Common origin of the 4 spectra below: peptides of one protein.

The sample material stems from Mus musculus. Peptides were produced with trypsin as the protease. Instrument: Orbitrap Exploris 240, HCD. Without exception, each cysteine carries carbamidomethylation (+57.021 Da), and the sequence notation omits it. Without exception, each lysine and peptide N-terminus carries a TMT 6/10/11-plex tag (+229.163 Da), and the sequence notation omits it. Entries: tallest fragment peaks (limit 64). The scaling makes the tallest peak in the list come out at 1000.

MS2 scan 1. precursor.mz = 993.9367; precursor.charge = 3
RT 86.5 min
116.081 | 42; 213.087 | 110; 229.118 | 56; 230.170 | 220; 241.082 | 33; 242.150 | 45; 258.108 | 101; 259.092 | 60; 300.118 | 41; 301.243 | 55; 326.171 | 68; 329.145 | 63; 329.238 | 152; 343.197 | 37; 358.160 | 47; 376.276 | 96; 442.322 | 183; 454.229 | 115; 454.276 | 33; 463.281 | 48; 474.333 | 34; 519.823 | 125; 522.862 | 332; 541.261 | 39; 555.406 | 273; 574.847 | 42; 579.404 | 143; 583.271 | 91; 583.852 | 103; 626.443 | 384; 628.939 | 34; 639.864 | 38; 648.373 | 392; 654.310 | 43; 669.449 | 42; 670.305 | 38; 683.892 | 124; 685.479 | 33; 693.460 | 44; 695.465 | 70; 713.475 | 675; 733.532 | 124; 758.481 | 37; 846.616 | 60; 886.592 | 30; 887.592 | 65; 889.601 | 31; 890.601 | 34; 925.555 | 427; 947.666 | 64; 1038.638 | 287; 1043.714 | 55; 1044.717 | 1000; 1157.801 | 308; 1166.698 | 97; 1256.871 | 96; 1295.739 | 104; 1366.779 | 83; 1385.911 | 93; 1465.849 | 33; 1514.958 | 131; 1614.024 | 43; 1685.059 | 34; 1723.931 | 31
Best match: VLLASPDLQEAVEEVLPTLKK
Estimated confidence: 99%
Annotated peaks: 213.087 internal-PD | 229.118 internal-DL | 230.170 whole tag | 241.082 internal-EE-H2O | 242.150 internal-LQ | 258.108 internal-QE | 259.092 internal-EE | 300.118 internal-SPD | 301.243 a1 | 326.171 internal-PDL | 329.145 internal-QEA | 329.238 b1 | 358.160 internal-VEE | 376.276 y1 | 442.322 b2 | 454.229 internal-PDLQ | 474.333 y4^2 | 522.862 y5^2 | 555.406 b3 | 579.404 y6^2 | 583.271 internal-PDLQE | 626.443 b4 | 628.939 y7^2 | 654.310 internal-PDLQEA | 669.449 internal-PTLK | 685.479 a5 | 693.460 y8^2 | 695.465 b5-H2O | 713.475 b5 | 733.532 y2 | 846.616 y3 | 925.555 b7 | 947.666 y4 | 1038.638 b8 | 1044.717 y5 | 1157.801 y6 | 1166.698 b9 | 1256.871 y7 | 1295.739 b10 | 1366.779 b11 | 1385.911 y8 | 1465.849 b12 | 1514.958 y9 | 1614.024 y10 | 1685.059 y11 | 1723.931 b14

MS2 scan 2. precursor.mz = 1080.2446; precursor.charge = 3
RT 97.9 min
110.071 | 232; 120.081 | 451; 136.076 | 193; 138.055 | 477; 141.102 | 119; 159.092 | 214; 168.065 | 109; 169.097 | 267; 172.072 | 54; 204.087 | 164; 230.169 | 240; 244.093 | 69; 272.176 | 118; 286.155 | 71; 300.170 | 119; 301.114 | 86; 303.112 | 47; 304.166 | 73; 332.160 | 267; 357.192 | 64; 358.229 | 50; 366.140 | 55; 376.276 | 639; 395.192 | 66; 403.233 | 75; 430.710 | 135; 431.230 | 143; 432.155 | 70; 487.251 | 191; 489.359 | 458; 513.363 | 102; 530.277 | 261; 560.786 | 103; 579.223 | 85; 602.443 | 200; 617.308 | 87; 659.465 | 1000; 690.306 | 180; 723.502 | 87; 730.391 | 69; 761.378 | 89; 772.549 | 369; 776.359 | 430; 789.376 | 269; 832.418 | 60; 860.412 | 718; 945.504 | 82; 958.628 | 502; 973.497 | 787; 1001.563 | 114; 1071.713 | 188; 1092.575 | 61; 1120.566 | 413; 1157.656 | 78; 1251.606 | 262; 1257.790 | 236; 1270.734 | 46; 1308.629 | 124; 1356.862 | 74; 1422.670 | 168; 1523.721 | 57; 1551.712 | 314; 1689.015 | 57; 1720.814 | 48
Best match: QGDCVALFMGNEPAYVWIWLGLLK
Estimated confidence: 99%
Annotated peaks: 120.081 imm F | 136.076 imm Y | 141.102 internal-PA-CO | 159.092 imm W | 169.097 internal-PA | 172.072 internal-GN | 230.169 whole tag | 244.093 internal-NE | 272.176 internal-WI-CO | 286.155 internal-VW | 300.170 internal-WI | 301.114 internal-GNE | 303.112 internal-MGN | 332.160 internal-PAY | 357.192 internal-WLG | 358.229 b1 | 376.276 y1 | 431.230 internal-PAYV | 432.155 internal-GDCV | 489.359 y2 | 530.277 b3 | 602.443 y3 | 617.308 internal-PAYVW | 659.465 y4 | 690.306 b4 | 730.391 internal-PAYVWI | 761.378 a5 | 772.549 y5 | 789.376 b5 | 832.418 a6 | 860.412 b6 | 945.504 a7 | 958.628 y6 | 973.497 b7 | 1071.713 y7 | 1092.575 a8 | 1120.566 b8 | 1251.606 b9 | 1257.790 y8 | 1308.629 b10 | 1356.862 y9 | 1422.670 b11 | 1523.721 a12 | 1551.712 b12

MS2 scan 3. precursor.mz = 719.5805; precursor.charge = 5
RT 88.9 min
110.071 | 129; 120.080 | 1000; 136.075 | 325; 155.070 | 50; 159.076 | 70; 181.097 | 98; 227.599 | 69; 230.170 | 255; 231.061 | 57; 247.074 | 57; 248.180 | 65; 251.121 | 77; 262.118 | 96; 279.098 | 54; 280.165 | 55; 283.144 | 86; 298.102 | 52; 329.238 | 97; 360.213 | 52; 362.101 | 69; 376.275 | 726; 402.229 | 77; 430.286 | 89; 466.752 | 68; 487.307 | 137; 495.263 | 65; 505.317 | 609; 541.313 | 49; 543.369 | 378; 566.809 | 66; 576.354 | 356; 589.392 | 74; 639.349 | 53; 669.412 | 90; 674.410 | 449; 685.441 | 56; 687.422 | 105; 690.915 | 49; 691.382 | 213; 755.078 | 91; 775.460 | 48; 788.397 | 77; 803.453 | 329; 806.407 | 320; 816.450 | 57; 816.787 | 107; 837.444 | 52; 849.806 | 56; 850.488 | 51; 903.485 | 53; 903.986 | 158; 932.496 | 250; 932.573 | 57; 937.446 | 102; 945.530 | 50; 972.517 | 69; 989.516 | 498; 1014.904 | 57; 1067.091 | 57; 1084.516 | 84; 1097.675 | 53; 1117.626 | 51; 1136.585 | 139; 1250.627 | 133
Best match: VTLMEEGFNPTVIKDTLYFMDDAEK
Estimated confidence: 99%
Annotated peaks: 120.080 imm F | 136.075 imm Y | 230.170 whole tag | 231.061 internal-DD | 247.074 internal-MD | 262.118 internal-FN | 280.165 y3-NH3^2 | 329.238 b1 | 362.101 internal-MDD | 376.275 y1 | 430.286 b2 | 487.307 y2-H2O | 505.317 y2 | 543.369 b3 | 576.354 y3 | 674.410 b4 | 685.441 internal-VIKD | 687.422 internal-IKDT | 691.382 y4 | 775.460 a5 | 788.397 y5-H2O | 803.453 b5 | 806.407 y5 | 932.496 b6 | 937.446 y6 | 989.516 b7 | 1067.091 b15^2 | 1084.516 y7 | 1136.585 b8 | 1250.627 b9

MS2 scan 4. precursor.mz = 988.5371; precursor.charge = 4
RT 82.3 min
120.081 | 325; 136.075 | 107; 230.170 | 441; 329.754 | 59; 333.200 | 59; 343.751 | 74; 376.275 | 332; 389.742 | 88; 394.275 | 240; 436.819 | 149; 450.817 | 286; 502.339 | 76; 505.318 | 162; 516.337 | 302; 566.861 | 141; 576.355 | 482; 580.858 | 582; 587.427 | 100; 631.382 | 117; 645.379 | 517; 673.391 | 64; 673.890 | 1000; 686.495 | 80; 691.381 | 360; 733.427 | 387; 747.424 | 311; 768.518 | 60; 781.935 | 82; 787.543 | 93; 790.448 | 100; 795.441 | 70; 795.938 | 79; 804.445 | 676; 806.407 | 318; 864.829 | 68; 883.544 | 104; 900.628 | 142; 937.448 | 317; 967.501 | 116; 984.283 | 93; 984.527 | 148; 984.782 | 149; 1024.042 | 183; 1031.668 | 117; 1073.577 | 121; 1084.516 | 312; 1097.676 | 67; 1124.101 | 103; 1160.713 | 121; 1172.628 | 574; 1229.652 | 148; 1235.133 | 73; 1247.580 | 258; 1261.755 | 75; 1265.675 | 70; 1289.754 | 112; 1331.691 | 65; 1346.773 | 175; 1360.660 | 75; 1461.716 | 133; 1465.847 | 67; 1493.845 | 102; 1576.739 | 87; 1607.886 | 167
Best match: KVTLMEEGFNPTVIKDTLYFMDDAEK
Estimated confidence: 99%
Annotated peaks: 120.081 imm F | 136.075 imm Y | 230.170 whole tag | 343.751 b2^2 | 376.275 y1 | 394.275 b3^2 | 450.817 b4^2 | 505.318 y2 | 516.337 b5^2 | 576.355 y3 | 580.858 b6^2 | 587.427 b1 | 645.379 b7^2 | 673.890 b8^2 | 686.495 b2 | 691.381 y4 | 747.424 b9^2 | 768.518 internal-PTVIK | 787.543 b3 | 795.441 b10-H2O^2 | 795.938 b10-NH3^2 | 804.445 b10^2 | 806.407 y5 | 883.544 internal-PTVIKD | 900.628 b4 | 937.448 y6 | 967.501 y12^2 | 984.283 precursor-NH3^4 | 984.527 precursor-NH3^4 isotope | 984.782 precursor-NH3^4 2nd isotope | 1024.042 y13^2 | 1031.668 b5 | 1073.577 y14^2 | 1084.516 y7 | 1124.101 y15^2 | 1160.713 b6 | 1172.628 y16^2 | 1229.652 y17^2 | 1247.580 y8 | 1261.755 a7 | 1289.754 b7 | 1331.691 y19^2 | 1346.773 b8 | 1360.660 y9 | 1461.716 y10 | 1465.847 a9 | 1493.845 b9 | 1576.739 y11 | 1607.886 b10

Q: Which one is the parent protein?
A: Long-chain fatty acid transport protein 2 (Slc27a2, O35488).

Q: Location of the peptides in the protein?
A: QGDCVALFMGNEPAYVWIWLGLLK (103-126), VLLASPDLQEAVEEVLPTLKK (154-174), KVTLMEEGFNPTVIKDTLYFMDDAEK (575-600), VTLMEEGFNPTVIKDTLYFMDDAEK (576-600).

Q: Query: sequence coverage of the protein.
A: Residue count: 71 covered of 620 total (11%).